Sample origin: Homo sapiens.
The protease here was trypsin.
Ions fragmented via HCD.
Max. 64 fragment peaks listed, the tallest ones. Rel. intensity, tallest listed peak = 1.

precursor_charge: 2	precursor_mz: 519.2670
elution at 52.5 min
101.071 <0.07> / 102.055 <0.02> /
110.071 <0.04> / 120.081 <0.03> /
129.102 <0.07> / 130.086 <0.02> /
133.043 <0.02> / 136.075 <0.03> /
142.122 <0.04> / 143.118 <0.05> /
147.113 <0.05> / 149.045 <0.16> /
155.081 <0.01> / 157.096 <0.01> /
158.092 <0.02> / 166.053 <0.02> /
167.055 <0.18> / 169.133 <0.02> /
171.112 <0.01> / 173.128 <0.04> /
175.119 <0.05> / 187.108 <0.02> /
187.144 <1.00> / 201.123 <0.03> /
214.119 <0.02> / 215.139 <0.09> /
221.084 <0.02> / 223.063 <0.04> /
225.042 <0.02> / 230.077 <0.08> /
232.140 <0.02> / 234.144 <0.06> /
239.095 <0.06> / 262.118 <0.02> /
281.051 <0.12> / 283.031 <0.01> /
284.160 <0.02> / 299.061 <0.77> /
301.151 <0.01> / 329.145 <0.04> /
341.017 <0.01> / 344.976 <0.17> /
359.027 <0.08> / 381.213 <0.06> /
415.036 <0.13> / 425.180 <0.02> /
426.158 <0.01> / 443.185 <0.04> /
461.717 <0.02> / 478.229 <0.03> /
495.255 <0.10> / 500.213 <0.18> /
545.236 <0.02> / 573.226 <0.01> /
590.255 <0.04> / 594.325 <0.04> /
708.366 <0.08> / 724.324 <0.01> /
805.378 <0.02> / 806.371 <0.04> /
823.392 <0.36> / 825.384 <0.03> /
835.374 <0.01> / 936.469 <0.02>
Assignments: [(187.14, "a2"), (823.39, "y7"), (495.26, "y4"), (215.14, "b2"), (230.08, "internal DN"), (708.37, "y6"), (129.10, "y1-H2O"), (381.21, "y3"), (234.14, "y2"), (147.11, "y1"), (443.19, "internal DNVN"), (594.33, "y5"), (806.37, "y7-NH3"), (329.15, "internal DNV"), (478.23, "y4-NH3"), (120.08, "imm. F"), (214.12, "internal NV"), (130.09, "y1-NH3"), (262.12, "internal NF"), (805.38, "y7-H2O"), (936.47, "y8")]
Hits:
  TIDNVNFSK 0.99
Mods: none
Elemental formula: C45H72N12O16
Calculated monoisotopic mass: 1036.5189 Da
Intensity explained: 46%
Bond coverage: 8 of 8
Organism: Homo sapiens
Neutral mass: 1036.519 Da
Order not fixed by the main ion series: none